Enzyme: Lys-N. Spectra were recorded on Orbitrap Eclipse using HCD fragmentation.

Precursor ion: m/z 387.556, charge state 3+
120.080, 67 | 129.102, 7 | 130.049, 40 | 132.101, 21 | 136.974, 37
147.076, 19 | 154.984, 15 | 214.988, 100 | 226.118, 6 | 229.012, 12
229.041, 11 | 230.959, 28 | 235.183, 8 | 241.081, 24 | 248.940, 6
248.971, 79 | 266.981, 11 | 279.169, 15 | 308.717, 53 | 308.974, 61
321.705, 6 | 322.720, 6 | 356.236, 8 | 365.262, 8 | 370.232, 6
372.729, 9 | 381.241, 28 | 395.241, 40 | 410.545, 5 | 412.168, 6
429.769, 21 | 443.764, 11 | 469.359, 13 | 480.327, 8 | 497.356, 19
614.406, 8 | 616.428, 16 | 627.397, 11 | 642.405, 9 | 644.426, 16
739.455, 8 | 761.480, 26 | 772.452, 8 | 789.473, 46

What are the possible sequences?
KIRPFFPQQ 0.95

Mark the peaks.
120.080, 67 [imm F] | 129.102, 7 [?] | 130.049, 40 [y1-NH3] | 132.101, 21 [?] | 136.974, 37 [?]
147.076, 19 [y1] | 154.984, 15 [?] | 214.988, 100 [?] | 226.118, 6 [?] | 229.012, 12 [?]
229.041, 11 [?] | 230.959, 28 [?] | 235.183, 8 [?] | 241.081, 24 [?] | 248.940, 6 [?]
248.971, 79 [?] | 266.981, 11 [?] | 279.169, 15 [?] | 308.717, 53 [?] | 308.974, 61 [?]
321.705, 6 [b5++] | 322.720, 6 [?] | 356.236, 8 [?] | 365.262, 8 [?] | 370.232, 6 [?]
372.729, 9 [?] | 381.241, 28 [?] | 395.241, 40 [b6++] | 410.545, 5 [?] | 412.168, 6 [?]
429.769, 21 [?] | 443.764, 11 [b7++] | 469.359, 13 [?] | 480.327, 8 [?] | 497.356, 19 [?]
614.406, 8 [a5] | 616.428, 16 [?] | 627.397, 11 [?] | 642.405, 9 [b5] | 644.426, 16 [?]
739.455, 8 [?] | 761.480, 26 [a6] | 772.452, 8 [b6-NH3] | 789.473, 46 [b6]

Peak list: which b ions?
b5, b6 and b7.